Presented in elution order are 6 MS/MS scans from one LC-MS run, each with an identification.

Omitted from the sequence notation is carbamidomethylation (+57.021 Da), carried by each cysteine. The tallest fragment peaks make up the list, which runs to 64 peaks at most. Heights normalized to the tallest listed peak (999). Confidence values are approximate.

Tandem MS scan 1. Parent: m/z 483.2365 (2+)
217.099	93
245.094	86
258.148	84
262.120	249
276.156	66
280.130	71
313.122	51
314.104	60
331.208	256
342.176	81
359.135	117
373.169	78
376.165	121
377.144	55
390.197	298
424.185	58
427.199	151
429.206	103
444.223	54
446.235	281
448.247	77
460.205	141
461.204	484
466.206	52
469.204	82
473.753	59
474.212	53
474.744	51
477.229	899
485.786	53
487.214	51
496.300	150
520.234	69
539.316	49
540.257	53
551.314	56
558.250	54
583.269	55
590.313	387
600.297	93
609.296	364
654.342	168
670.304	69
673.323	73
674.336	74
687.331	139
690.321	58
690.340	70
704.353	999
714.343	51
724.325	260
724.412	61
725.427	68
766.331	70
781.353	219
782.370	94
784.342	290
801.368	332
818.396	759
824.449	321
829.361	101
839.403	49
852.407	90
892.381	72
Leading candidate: FNNLSNEK
Chance of being right: 99%
Also possible: none close
Molecular formula: C41H64N12O15 | Monoisotopic mass: 964.4614 Da | Matched intensity: 49% | Residues whose order the peaks leave open: E7-K8
Annotated peaks:
217.099	93	unknown
245.094	86	b2-NH3
258.148	84	y2-H2O
262.120	249	b2
276.156	66	y2
280.130	71	unknown
313.122	51	unknown
314.104	60	unknown
331.208	256	unknown
342.176	81	internal-NNL
359.135	117	b3-NH3
373.169	78	y3-NH3
376.165	121	b3
377.144	55	unknown
390.197	298	y3
424.185	58	unknown
427.199	151	unknown
429.206	103	internal-NNLS
444.223	54	unknown
446.235	281	unknown
448.247	77	unknown
460.205	141	y4-NH3
461.204	484	unknown
466.206	52	unknown
469.204	82	unknown
473.753	59	unknown
474.212	53	unknown
474.744	51	unknown
477.229	899	y4
485.786	53	unknown
487.214	51	unknown
496.300	150	unknown
520.234	69	unknown
539.316	49	unknown
540.257	53	unknown
551.314	56	unknown
558.250	54	unknown
583.269	55	unknown
590.313	387	y5
600.297	93	unknown
609.296	364	unknown
654.342	168	unknown
670.304	69	unknown
673.323	73	unknown
674.336	74	unknown
687.331	139	y6-NH3
690.321	58	b6
690.340	70	unknown
704.353	999	y6
714.343	51	unknown
724.325	260	unknown
724.412	61	unknown
725.427	68	unknown
766.331	70	unknown
781.353	219	unknown
782.370	94	unknown
784.342	290	unknown
801.368	332	b7-H2O
818.396	759	y7
824.449	321	unknown
829.361	101	unknown
839.403	49	unknown
852.407	90	unknown
892.381	72	unknown

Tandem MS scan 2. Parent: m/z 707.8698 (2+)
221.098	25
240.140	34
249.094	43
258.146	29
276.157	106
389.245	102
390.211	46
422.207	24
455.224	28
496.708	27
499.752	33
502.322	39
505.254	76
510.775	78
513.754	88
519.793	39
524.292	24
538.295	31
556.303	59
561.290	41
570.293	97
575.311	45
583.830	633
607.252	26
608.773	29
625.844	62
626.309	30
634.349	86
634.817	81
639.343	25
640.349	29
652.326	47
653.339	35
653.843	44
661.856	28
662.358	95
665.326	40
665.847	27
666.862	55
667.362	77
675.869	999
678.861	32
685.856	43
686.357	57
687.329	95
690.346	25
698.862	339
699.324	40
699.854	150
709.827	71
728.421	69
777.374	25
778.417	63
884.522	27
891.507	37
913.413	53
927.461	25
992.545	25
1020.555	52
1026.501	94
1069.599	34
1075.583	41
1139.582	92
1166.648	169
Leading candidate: M(ox)TPGQRPELIEK
Chance of being right: 99%
Also possible: none close
Molecular formula: C60H103N17O20S | Monoisotopic mass: 1413.7286 Da | Matched intensity: 67% | Residues whose order the peaks leave open: G4-Q5, P7-E8
Annotated peaks:
221.098	25	a2
240.140	34	unknown
249.094	43	b2
258.146	29	y2-H2O
276.157	106	y2
389.245	102	y3
390.211	46	unknown
422.207	24	unknown
455.224	28	unknown
496.708	27	unknown
499.752	33	unknown
502.322	39	y4
505.254	76	unknown
510.775	78	unknown
513.754	88	b9²⁺
519.793	39	unknown
524.292	24	unknown
538.295	31	unknown
556.303	59	unknown
561.290	41	b10-H2O²⁺
570.293	97	b10²⁺
575.311	45	y10-NH3²⁺
583.830	633	y10²⁺
607.252	26	unknown
608.773	29	unknown
625.844	62	y11-NH3²⁺
626.309	30	b11-NH3²⁺
634.349	86	y11²⁺
634.817	81	b11²⁺
639.343	25	unknown
640.349	29	unknown
652.326	47	unknown
653.339	35	unknown
653.843	44	unknown
661.856	28	unknown
662.358	95	unknown
665.326	40	unknown
665.847	27	unknown
666.862	55	unknown
667.362	77	unknown
675.869	999	parent-CH4SO²⁺
678.861	32	unknown
685.856	43	unknown
686.357	57	unknown
687.329	95	b6
690.346	25	unknown
698.862	339	parent-H2O²⁺
699.324	40	unknown
699.854	150	unknown
709.827	71	unknown
728.421	69	y6
777.374	25	unknown
778.417	63	unknown
884.522	27	y7
891.507	37	unknown
913.413	53	b8
927.461	25	unknown
992.545	25	unknown
1020.555	52	unknown
1026.501	94	b9
1069.599	34	y9
1075.583	41	b10-CH4SO
1139.582	92	b10
1166.648	169	y10

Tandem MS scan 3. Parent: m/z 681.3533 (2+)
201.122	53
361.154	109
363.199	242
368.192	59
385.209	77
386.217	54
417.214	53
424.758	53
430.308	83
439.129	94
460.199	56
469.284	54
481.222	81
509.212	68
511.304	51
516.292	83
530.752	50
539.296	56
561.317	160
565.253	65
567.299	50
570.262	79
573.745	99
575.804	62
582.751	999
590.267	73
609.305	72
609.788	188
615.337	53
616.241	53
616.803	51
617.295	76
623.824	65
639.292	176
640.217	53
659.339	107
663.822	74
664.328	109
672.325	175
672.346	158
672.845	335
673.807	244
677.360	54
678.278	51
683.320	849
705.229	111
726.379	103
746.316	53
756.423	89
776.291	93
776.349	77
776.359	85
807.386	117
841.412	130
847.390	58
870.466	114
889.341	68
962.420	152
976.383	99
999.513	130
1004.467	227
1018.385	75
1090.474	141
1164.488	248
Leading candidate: LRDGLIESDTSR
Chance of being right: 90%
Also possible: none close
Molecular formula: C55H96N18O22 | Monoisotopic mass: 1360.6947 Da | Matched intensity: 14% | Residues whose order the peaks leave open: L1-L5, I6-E7, S8-D9, T10-R12
Annotated peaks:
201.122	53	unknown
361.154	109	unknown
363.199	242	y3
368.192	59	b3-NH3
385.209	77	unknown
386.217	54	unknown
417.214	53	unknown
424.758	53	unknown
430.308	83	unknown
439.129	94	unknown
460.199	56	unknown
469.284	54	unknown
481.222	81	unknown
509.212	68	unknown
511.304	51	unknown
516.292	83	unknown
530.752	50	unknown
539.296	56	unknown
561.317	160	unknown
565.253	65	y5
567.299	50	unknown
570.262	79	unknown
573.745	99	unknown
575.804	62	unknown
582.751	999	unknown
590.267	73	unknown
609.305	72	unknown
609.788	188	unknown
615.337	53	unknown
616.241	53	unknown
616.803	51	unknown
617.295	76	unknown
623.824	65	unknown
639.292	176	unknown
640.217	53	unknown
659.339	107	unknown
663.822	74	unknown
664.328	109	unknown
672.325	175	unknown
672.346	158	parent-H2O²⁺
672.845	335	parent-NH3²⁺
673.807	244	unknown
677.360	54	unknown
678.278	51	unknown
683.320	849	unknown
705.229	111	unknown
726.379	103	unknown
746.316	53	unknown
756.423	89	unknown
776.291	93	unknown
776.349	77	unknown
776.359	85	unknown
807.386	117	y7
841.412	130	unknown
847.390	58	unknown
870.466	114	unknown
889.341	68	unknown
962.420	152	unknown
976.383	99	unknown
999.513	130	b9
1004.467	227	unknown
1018.385	75	unknown
1090.474	141	unknown
1164.488	248	unknown

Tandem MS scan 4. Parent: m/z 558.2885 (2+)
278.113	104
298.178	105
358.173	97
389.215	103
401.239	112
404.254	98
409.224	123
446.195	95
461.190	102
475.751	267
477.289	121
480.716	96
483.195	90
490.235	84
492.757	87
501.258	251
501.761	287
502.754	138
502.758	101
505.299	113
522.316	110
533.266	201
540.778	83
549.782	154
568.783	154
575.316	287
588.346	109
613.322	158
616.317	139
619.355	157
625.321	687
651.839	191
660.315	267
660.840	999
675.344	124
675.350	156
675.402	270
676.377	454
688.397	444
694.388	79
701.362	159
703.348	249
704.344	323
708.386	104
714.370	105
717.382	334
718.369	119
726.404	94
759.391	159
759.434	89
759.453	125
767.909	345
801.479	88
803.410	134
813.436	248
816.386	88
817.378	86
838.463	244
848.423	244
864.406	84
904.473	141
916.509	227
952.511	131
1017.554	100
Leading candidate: YNYGLTTVGK
Chance of being right: 90%
Also possible: none close
Molecular formula: C51H78N12O16 | Monoisotopic mass: 1114.5659 Da | Matched intensity: 9% | Residues whose order the peaks leave open: G4-L5, T7-K10
Annotated peaks:
278.113	104	b2
298.178	105	unknown
358.173	97	unknown
389.215	103	unknown
401.239	112	unknown
404.254	98	y4
409.224	123	unknown
446.195	95	unknown
461.190	102	unknown
475.751	267	unknown
477.289	121	unknown
480.716	96	unknown
483.195	90	unknown
490.235	84	unknown
492.757	87	unknown
501.258	251	unknown
501.761	287	unknown
502.754	138	unknown
502.758	101	unknown
505.299	113	y5
522.316	110	unknown
533.266	201	unknown
540.778	83	unknown
549.782	154	parent-NH3²⁺
568.783	154	unknown
575.316	287	unknown
588.346	109	unknown
613.322	158	unknown
616.317	139	unknown
619.355	157	unknown
625.321	687	unknown
651.839	191	unknown
660.315	267	unknown
660.840	999	unknown
675.344	124	unknown
675.350	156	unknown
675.402	270	y7
676.377	454	unknown
688.397	444	unknown
694.388	79	unknown
701.362	159	unknown
703.348	249	unknown
704.344	323	unknown
708.386	104	unknown
714.370	105	unknown
717.382	334	unknown
718.369	119	unknown
726.404	94	unknown
759.391	159	unknown
759.434	89	unknown
759.453	125	unknown
767.909	345	unknown
801.479	88	unknown
803.410	134	unknown
813.436	248	unknown
816.386	88	unknown
817.378	86	unknown
838.463	244	y8
848.423	244	unknown
864.406	84	unknown
904.473	141	unknown
916.509	227	unknown
952.511	131	y9
1017.554	100	unknown

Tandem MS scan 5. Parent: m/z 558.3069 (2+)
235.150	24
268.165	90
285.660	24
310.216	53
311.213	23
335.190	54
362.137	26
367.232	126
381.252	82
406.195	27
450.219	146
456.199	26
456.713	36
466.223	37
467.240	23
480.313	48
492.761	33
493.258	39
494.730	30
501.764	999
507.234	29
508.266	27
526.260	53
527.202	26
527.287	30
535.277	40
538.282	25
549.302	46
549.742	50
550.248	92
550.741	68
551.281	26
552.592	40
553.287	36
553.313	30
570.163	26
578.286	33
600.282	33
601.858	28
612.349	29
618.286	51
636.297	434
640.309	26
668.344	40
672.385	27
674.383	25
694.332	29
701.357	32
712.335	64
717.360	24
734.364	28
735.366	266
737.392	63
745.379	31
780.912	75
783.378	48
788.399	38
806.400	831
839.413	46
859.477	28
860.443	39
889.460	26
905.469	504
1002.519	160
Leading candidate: LPVAEM(ox)VVNK
Chance of being right: 90%
Also possible: none close
Molecular formula: C49H86N12O15S | Monoisotopic mass: 1114.6056 Da | Matched intensity: 54% | Residues whose order the peaks leave open: E5-K10
Annotated peaks:
235.150	24	unknown
268.165	90	internal-PVA
285.660	24	unknown
310.216	53	unknown
311.213	23	unknown
335.190	54	unknown
362.137	26	unknown
367.232	126	unknown
381.252	82	unknown
406.195	27	unknown
450.219	146	unknown
456.199	26	unknown
456.713	36	unknown
466.223	37	unknown
467.240	23	unknown
480.313	48	unknown
492.761	33	y9-H2O²⁺
493.258	39	y9-H2O²⁺ 13C
494.730	30	unknown
501.764	999	y9²⁺
507.234	29	unknown
508.266	27	unknown
526.260	53	unknown
527.202	26	unknown
527.287	30	unknown
535.277	40	unknown
538.282	25	unknown
549.302	46	parent-H2O²⁺
549.742	50	unknown
550.248	92	unknown
550.741	68	unknown
551.281	26	unknown
552.592	40	unknown
553.287	36	unknown
553.313	30	unknown
570.163	26	unknown
578.286	33	unknown
600.282	33	unknown
601.858	28	unknown
612.349	29	unknown
618.286	51	unknown
636.297	434	unknown
640.309	26	unknown
668.344	40	unknown
672.385	27	unknown
674.383	25	unknown
694.332	29	unknown
701.357	32	unknown
712.335	64	unknown
717.360	24	y6-H2O
734.364	28	unknown
735.366	266	y6
737.392	63	unknown
745.379	31	unknown
780.912	75	unknown
783.378	48	unknown
788.399	38	y7-H2O
806.400	831	y7
839.413	46	unknown
859.477	28	unknown
860.443	39	unknown
889.460	26	unknown
905.469	504	y8
1002.519	160	y9

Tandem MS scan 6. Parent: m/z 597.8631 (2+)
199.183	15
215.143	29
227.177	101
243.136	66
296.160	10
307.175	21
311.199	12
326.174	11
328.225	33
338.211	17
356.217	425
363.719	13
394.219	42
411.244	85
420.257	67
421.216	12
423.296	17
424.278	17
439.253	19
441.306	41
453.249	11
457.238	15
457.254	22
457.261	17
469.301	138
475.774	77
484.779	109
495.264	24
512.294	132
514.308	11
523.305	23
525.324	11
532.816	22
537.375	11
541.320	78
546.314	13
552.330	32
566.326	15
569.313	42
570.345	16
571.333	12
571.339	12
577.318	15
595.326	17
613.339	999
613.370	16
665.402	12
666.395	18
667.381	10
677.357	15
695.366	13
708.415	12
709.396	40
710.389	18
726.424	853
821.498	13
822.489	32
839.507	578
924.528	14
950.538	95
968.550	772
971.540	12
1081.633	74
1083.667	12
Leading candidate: LLELITTHVR
Chance of being right: 99%
Also possible: none close
Molecular formula: C54H95N15O15 | Monoisotopic mass: 1193.7132 Da | Matched intensity: 90% | Residues whose order the peaks leave open: H8-R10
Annotated peaks:
199.183	15	a2
215.143	29	unknown
227.177	101	b2
243.136	66	internal-LE
296.160	10	unknown
307.175	21	y5²⁺
311.199	12	unknown
326.174	11	unknown
328.225	33	a3
338.211	17	b3-H2O
356.217	425	b3
363.719	13	y6²⁺
394.219	42	y3-NH3
411.244	85	y3
420.257	67	y7²⁺
421.216	12	unknown
423.296	17	unknown
424.278	17	unknown
439.253	19	unknown
441.306	41	a4
453.249	11	unknown
457.238	15	unknown
457.254	22	unknown
457.261	17	unknown
469.301	138	b4
475.774	77	y8-H2O²⁺
484.779	109	y8²⁺
495.264	24	y4-NH3
512.294	132	y4
514.308	11	unknown
523.305	23	unknown
525.324	11	unknown
532.816	22	unknown
537.375	11	unknown
541.320	78	y9²⁺
546.314	13	unknown
552.330	32	unknown
566.326	15	unknown
569.313	42	unknown
570.345	16	unknown
571.333	12	unknown
571.339	12	unknown
577.318	15	unknown
595.326	17	y5-H2O
613.339	999	y5
613.370	16	unknown
665.402	12	unknown
666.395	18	unknown
667.381	10	unknown
677.357	15	unknown
695.366	13	unknown
708.415	12	y6-H2O
709.396	40	y6-NH3
710.389	18	unknown
726.424	853	y6
821.498	13	y7-H2O
822.489	32	y7-NH3
839.507	578	y7
924.528	14	unknown
950.538	95	y8-H2O
968.550	772	y8
971.540	12	unknown
1081.633	74	y9
1083.667	12	unknown

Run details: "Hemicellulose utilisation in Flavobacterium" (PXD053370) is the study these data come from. Sample species: Flavobacterium sp. F52. Sample details: strain: DSM2064 (UW101); material: whole cells; medium: minimal A medium with xyloglucan. Proteins were proteolysed with trypsin. Acquisition was done on Orbitrap Fusion.